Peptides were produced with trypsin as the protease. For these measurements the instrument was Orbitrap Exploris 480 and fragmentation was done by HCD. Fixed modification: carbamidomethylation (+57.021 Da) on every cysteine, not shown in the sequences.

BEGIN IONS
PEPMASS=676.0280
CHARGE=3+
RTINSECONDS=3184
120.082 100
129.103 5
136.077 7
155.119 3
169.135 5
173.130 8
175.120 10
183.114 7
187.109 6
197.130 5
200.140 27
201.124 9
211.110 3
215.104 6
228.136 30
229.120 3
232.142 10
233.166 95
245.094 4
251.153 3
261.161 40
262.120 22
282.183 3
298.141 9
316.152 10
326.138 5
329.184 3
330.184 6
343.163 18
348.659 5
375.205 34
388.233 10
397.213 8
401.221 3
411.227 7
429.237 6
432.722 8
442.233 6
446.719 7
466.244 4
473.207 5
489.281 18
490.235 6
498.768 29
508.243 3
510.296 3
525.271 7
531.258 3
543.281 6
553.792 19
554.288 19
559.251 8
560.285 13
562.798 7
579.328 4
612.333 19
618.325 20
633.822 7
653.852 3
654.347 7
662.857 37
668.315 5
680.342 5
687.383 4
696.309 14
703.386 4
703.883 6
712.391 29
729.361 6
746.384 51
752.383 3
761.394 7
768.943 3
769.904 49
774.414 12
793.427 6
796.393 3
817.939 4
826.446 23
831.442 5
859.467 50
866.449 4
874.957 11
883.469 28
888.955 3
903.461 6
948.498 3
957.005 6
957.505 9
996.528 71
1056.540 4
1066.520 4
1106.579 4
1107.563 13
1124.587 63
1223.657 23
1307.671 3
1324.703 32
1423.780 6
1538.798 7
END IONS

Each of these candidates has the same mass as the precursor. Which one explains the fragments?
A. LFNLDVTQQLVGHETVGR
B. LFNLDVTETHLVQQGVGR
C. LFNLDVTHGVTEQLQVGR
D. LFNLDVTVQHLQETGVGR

(D)

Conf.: almost certain
Annotation: 120.082 imm. F | 173.130 internal VT-CO | 175.120 y1 | 183.114 internal VT-H2O | 187.109 internal DV-CO | 200.140 internal NL-CO | 201.124 internal VT | 215.104 internal DV | 228.136 internal NL | 229.120 internal LD | 232.142 y2 | 233.166 a2 | 251.153 internal HL | 261.161 b2 | 262.120 internal FN | 298.141 internal DVT-H2O | 316.152 internal DVT | 329.184 internal TVQ | 343.163 internal NLD | 375.205 b3 | 388.233 y4 | 429.237 internal LDVT | 442.233 internal NLDV | 466.244 internal TVQH | 489.281 y5 | 490.235 internal FNLD | 498.768 y9++ | 553.792 y10-H2O++ | 554.288 y10-NH3++ | 562.798 y10++ | 612.333 y11++ | 618.325 y6 | 653.852 y12-H2O++ | 654.347 y12-NH3++ | 662.857 y12++ | 703.386 y13-H2O++ | 703.883 y13-NH3++ | 712.391 y13++ | 729.361 y7-NH3 | 746.384 y7 | 761.394 y14-NH3++ | 769.904 y14++ | 817.939 y15-NH3++ | 826.446 y15++ | 859.467 y8 | 874.957 y16-NH3++ | 883.469 y16++ | 948.498 y17-NH3++ | 957.005 y17++ | 957.505 y17++ M+1 | 996.528 y9 | 1106.579 y10-H2O | 1107.563 y10-NH3 | 1124.587 y10 | 1223.657 y11 | 1307.671 y12-NH3 | 1324.703 y12 | 1423.780 y13 | 1538.798 y14